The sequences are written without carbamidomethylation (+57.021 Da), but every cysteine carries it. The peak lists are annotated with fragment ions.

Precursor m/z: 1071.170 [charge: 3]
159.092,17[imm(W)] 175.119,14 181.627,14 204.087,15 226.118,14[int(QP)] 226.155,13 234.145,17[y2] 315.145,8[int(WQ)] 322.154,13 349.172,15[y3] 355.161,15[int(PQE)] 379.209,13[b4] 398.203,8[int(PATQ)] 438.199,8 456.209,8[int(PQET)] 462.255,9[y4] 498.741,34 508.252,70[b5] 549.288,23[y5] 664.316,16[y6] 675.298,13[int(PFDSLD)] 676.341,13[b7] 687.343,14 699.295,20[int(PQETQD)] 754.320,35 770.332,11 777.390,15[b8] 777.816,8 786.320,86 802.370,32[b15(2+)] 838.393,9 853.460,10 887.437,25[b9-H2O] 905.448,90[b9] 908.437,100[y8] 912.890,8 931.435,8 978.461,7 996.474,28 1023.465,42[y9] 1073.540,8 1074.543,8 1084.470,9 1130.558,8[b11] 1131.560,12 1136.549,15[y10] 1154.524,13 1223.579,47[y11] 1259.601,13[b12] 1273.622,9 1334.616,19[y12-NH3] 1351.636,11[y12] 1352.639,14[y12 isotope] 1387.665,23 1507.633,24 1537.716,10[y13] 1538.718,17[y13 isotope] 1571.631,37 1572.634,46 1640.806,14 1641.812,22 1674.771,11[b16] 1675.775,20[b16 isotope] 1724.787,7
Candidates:
1) HGALEPATQPQETQDAWQSLDPFDSLDSK [near certain]
Elemental formula: C139H207N37O51
Calculated mass: 3210.4742 Da
Protein match: Condensin-2 complex subunit H2 (Ncaph2, G3I2W4)
Protein's organism: Cricetulus griseus

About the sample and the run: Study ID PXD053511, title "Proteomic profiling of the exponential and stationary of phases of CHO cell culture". The sample is from Cricetulus griseus. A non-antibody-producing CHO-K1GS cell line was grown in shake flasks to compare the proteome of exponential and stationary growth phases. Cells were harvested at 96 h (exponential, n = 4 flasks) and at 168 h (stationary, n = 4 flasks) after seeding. Sample details: strain: CHO-K1GS (non-antibody producing); material: cell pellet; medium: CD FortiCHO with 4 mM L-glutamine; treatment: cycloheximide before harvest; dose: 100 µg/ml for 5 min; time: 96 h (exponential phase). Enzyme used for proteolysis: trypsin. Fragmentation: HCD; instrument: Orbitrap Eclipse.